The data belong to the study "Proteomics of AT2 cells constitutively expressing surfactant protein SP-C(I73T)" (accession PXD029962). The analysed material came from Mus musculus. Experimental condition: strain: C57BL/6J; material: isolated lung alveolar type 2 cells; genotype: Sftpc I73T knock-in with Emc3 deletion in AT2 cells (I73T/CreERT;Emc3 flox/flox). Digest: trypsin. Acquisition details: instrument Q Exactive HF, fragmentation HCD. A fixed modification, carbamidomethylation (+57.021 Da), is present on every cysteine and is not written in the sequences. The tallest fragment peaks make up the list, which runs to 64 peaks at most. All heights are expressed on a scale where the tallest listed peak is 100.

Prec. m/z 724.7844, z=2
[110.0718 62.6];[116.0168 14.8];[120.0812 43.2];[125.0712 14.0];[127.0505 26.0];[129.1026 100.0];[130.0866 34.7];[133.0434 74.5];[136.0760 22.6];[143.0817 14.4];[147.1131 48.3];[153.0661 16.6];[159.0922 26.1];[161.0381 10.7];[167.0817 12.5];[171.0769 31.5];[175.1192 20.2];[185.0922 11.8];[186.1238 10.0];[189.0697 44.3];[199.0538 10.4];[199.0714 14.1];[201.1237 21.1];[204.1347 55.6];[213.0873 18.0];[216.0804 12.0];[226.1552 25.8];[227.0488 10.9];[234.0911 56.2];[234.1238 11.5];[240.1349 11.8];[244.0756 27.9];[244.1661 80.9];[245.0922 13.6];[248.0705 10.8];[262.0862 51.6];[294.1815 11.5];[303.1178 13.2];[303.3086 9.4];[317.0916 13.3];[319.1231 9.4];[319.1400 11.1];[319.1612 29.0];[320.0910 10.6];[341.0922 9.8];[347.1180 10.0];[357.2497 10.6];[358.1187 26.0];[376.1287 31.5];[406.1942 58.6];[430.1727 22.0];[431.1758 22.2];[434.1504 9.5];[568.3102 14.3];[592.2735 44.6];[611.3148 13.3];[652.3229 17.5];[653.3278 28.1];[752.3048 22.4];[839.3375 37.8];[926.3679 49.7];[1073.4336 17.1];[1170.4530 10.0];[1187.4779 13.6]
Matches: {"CTNFSSCWSDGK": "99%"}
PTMs: only the fixed ones | Theoretical neutral mass: 1447.5497 Da | Precursor error: +3.2 ppm | Explained intensity: 55% | Cleavages seen: 10 of 11 | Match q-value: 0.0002 | Protein: Microtubule-actin cross-linking factor 1, isoforms 1/2/3/4 (Macf1, Q9QXZ0) | Protein's organism: Mus musculus | Neutral mass: 1447.554 Da | Residues the ladder does not order: C1-T2
Peak identities:
y1-H2O	129.1026
a1	133.0434
y4	406.1942
a2	234.0911
y2	204.1347
b2	262.0862
y8	926.3679
y1	147.1131
y5	592.2735
Imm-F	120.0812
y7	839.3375
y1-NH3	130.0866
b3	376.1287
y3	319.1612
b2-H2O	244.0756
Imm-W	159.0922
b3-H2O	358.1187
y6	752.3048
y9	1073.4336
y10	1187.4779
SC internal	248.0705
CW internal	347.1180
y2-H2O	186.1238
y10-NH3	1170.4530
SCW internal	434.1504
CW-CO internal	319.1231